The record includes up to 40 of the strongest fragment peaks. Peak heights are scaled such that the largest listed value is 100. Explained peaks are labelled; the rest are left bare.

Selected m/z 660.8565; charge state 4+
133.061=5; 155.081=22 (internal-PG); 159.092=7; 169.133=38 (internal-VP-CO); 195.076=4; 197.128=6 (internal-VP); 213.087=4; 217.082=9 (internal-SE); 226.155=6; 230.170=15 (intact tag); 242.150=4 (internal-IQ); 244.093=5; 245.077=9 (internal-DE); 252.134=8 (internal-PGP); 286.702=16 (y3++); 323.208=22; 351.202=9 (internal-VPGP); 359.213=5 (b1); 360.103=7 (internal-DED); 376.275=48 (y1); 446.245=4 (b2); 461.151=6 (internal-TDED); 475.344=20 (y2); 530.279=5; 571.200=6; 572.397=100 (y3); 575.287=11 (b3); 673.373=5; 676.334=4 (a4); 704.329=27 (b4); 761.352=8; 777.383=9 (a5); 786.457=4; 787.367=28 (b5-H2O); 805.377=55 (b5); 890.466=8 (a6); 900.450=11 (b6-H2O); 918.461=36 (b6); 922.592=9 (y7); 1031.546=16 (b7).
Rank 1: [TMT6plex]-ESEETIIQTDEDVPGPVPVK[TMT6plex] (99%)
Mods: a TMT 6/10/11-plex tag on the N-terminus and a TMT 6/10/11-plex tag on K20
Elemental formula: C110[13C]8H192N24[15N]2O41
Calculated monoisotopic mass: 2639.3947 Da
Bonds covered: 11 of 19
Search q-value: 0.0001
Species: Homo sapiens
Observed mass: 2639.397 Da
Residues the ladder does not order: Q8-V13, P14-V17

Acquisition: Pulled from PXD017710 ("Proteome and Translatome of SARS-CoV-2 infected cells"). Species of origin: Homo sapiens. Sample details: run type: fraction series; material: cells; fraction: 1. Protease: trypsin. Fragmentation: HCD; instrument: Q Exactive HF.